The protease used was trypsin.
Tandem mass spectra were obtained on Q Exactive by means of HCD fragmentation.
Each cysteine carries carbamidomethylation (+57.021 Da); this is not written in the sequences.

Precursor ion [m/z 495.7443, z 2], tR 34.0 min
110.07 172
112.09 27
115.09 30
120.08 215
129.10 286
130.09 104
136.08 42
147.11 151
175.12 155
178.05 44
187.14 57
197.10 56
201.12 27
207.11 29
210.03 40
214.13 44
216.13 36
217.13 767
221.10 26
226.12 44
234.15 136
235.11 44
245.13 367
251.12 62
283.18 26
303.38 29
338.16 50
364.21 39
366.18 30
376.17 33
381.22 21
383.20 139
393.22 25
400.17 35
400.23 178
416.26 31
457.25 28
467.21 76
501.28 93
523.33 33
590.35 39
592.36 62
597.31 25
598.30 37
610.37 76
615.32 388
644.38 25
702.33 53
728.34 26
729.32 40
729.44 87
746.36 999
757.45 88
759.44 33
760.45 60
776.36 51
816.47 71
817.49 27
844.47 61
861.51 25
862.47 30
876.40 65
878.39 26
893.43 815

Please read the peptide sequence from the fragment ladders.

The uncharged mass of the precursor at m/z 495.7443 (2+) is 989.474 Da.

y-ion ladder, read starting at the C-terminus, from H2O plus a proton (19.018):
y1 175.12: +156.10 = R
y3 400.23: +225.11 = perhaps P + Q (order unknown)
y4 501.28: +101.05 = T
y5 615.32: +114.04 = N
y6 746.36: +131.04 = M
y7 893.43: +147.07 = F
MH+ - last y ion: 97.05 = P

b ions, from the N-terminus, starting at a proton (1.007):
b2 245.13: +244.12 = perhaps F + P, or L/I + M (order unknown)
b3 376.17: +131.04 = M

That gives PFMNT[gap 225.11]R; these steps do not settle the rest.

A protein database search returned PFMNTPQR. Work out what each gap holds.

225.11 Da is PQ, whose residues add up to 225.111.
The peptide's calculated mass is 989.475 Da.

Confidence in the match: very strong, 99%
Annotation:
mz,ion
112.09,Imm-R-17
120.08,Imm-F
175.12,y1
217.13,a2
226.12,internal PQ
245.13,b2
376.17,b3
383.20,y3-17
400.23,y3
501.28,y4
597.31,y5-18
615.32,y5
746.36,y6
876.40,y7-17
893.43,y7